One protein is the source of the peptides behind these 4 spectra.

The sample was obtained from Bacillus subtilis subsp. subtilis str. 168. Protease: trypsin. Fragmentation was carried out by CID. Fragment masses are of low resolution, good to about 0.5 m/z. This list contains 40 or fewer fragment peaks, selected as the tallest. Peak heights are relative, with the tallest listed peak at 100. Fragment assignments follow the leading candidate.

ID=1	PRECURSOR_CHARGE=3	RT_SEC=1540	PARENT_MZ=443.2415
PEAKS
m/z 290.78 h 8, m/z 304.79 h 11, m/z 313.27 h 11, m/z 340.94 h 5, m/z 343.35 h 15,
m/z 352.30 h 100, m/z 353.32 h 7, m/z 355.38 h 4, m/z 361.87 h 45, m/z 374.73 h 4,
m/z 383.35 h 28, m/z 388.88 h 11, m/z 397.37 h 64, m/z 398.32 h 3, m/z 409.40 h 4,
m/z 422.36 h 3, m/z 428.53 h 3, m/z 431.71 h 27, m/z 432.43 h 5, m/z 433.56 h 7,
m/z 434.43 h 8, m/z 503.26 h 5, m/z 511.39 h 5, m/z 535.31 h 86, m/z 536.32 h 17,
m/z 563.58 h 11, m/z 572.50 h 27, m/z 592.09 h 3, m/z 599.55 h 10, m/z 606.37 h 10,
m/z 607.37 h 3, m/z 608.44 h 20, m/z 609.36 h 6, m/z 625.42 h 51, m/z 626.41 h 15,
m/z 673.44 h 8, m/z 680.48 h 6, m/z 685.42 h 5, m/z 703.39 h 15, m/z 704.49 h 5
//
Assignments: 535.31: y4, 606.37: y5, 703.39: y6, 352.30: y6^2+, 409.40: y7^2+, 572.50: y10^2+, 511.39: b5, 625.42: b6, 361.87: b7^2+, 397.37: b8^2+, 343.35: y6-H2O^2+, 313.27: b6^2+ or a3, 536.32: y4 isotope, 626.41: b6 isotope
Top candidate: AIRIGNPASWDK, 99%

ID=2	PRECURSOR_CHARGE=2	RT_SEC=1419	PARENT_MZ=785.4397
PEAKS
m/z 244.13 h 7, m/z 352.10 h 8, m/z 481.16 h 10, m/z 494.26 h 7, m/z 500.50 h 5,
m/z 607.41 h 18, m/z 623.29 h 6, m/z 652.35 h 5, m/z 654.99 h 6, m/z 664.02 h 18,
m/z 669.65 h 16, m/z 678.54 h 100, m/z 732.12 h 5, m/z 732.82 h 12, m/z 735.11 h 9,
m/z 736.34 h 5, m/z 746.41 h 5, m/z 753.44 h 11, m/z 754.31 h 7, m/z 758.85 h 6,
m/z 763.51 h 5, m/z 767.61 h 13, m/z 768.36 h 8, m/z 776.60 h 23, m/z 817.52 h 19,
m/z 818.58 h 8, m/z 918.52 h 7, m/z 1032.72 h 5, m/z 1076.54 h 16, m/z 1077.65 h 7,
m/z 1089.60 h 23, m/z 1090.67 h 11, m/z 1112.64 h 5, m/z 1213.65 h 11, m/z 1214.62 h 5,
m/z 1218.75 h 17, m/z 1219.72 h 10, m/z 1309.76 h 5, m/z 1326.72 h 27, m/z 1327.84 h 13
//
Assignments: 244.13: y2, 494.26: y4, 607.41: y5, 817.52: y7, 918.52: y8, 1032.72: y9, 1089.60: y10, 1218.75: y11, 678.54: y12^2+, 735.11: y13^2+, 352.10: b3, 481.16: b4, 652.35: b6, 753.44: b7, 1076.54: b10, 1213.65: b11, 1326.72: b12, 664.02: b12^2+, 1309.76: b12-NH3, 776.60: precursor-H2O^2+, 818.58: y7 isotope, 1077.65: b10 isotope, 1090.67: y10 isotope, 1214.62: b11 isotope, 1219.72: y11 isotope, 1327.84: b12 isotope
Top candidate: TLHEGNTPLIHLPK, 99%

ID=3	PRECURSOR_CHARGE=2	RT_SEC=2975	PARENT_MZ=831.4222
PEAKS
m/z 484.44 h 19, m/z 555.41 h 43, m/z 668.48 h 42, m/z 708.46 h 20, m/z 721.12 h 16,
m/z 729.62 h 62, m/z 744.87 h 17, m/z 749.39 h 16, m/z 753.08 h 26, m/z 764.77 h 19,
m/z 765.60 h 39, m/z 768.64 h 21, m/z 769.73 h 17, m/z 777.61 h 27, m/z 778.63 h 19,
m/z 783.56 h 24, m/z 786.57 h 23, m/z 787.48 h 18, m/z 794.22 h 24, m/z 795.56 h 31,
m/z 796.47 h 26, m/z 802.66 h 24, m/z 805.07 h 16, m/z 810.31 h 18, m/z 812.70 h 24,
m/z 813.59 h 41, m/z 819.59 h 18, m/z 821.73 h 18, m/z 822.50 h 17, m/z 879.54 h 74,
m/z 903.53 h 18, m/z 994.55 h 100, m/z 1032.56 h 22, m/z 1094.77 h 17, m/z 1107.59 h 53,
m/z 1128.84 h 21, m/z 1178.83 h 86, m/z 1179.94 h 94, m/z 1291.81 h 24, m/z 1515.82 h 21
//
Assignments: 708.46: y6, 879.54: y8, 994.55: y9, 1107.59: y10, 1178.83: y11, 1291.81: y12, 484.44: b5, 555.41: b6, 668.48: b7, 783.56: b8, 1515.82: b15, 794.22: y15-H2O^2+, 765.60: b8-H2O
Top candidate: GAEIIAIDGNFDDALK, 99%

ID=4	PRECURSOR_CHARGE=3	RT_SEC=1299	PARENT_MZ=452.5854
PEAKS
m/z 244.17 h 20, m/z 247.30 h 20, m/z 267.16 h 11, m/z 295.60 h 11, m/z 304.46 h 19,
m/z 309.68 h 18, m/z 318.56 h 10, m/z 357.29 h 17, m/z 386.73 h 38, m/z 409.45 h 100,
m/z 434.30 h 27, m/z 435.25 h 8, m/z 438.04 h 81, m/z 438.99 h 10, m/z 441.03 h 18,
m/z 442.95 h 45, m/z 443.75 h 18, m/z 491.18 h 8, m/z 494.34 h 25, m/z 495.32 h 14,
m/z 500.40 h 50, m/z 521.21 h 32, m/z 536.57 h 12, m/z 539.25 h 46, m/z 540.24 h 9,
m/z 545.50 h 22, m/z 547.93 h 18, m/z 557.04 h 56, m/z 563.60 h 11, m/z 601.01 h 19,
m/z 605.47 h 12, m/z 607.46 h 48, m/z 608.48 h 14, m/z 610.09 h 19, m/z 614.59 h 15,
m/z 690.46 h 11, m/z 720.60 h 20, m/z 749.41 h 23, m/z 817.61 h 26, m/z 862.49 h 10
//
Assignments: 244.17: y2, 357.29: y3, 494.34: y4, 607.46: y5, 304.46: y5^2+, 720.60: y6, 817.61: y7, 409.45: y7^2+, 545.50: y10^2+, 610.09: y11^2+, 267.16: b2, 539.25: b5, 318.56: b6^2+, 749.41: b7, 862.49: b8, 500.40: b9^2+, 557.04: b10^2+, 605.47: b11^2+, 601.01: y11-H2O^2+, 521.21: b5-H2O, 309.68: b6-H2O^2+, 547.93: b10-H2O^2+, 540.24: b5 isotope, 608.48: y5 isotope
Top candidate: HEGNTPLIHLPK, 99%

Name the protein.
Threonine synthase (thrC, P04990).

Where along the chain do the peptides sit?
TLHEGNTPLIHLPK (23-36), HEGNTPLIHLPK (25-36), GAEIIAIDGNFDDALK (122-137), AIRIGNPASWDK (237-248).

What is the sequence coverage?
Sequence coverage: 42/352 residues, 12%.